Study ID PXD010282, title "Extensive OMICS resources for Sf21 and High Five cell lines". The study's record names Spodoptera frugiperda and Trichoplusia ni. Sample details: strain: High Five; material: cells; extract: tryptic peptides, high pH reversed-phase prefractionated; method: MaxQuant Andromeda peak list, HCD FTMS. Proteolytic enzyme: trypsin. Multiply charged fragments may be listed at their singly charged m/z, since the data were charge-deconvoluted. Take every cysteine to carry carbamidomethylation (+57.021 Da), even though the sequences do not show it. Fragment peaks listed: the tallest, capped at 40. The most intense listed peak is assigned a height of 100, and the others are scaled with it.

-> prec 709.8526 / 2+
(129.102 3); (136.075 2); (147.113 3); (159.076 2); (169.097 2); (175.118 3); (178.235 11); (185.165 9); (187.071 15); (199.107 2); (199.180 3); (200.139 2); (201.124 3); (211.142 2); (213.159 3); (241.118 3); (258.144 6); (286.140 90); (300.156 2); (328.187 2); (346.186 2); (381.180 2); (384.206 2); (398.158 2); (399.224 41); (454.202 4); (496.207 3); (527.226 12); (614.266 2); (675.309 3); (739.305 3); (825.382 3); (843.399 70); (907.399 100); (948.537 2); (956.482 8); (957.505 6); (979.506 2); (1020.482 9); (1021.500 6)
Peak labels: y1 +K at 147.113, y3 +SM[+15.9949] at 381.180, y4 +D at 496.207, y6 +GW at 739.305, y8 +PA at 907.399, y8++ at 454.202, y9 +I at 1020.482, b2 +DA at 187.071, b3 +V at 286.140, b4 +L at 399.224, y1-H2O at 129.102, y6-CH4SO at 675.309, y8-CH4SO at 843.399, y9-CH4SO at 956.482, a2 at 159.076, a3 at 258.144, internal-PA at 169.097, internal-VL-CO at 185.165, internal-VL at 213.159, internal-PAGWD at 527.226
Peptide: DAVLIPAGWDSM[+15.9949]K (secure)
Modified residues: oxidation on M12
Calculated monoisotopic mass: 1417.6912 Da
Mass error: -0.4 ppm
Share of listed intensity explained: 87%
Bond coverage: 8 of 12
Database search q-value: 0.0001
Order not shown by the fragments: D1-A2, P6-A7, G8-W9, S11-M12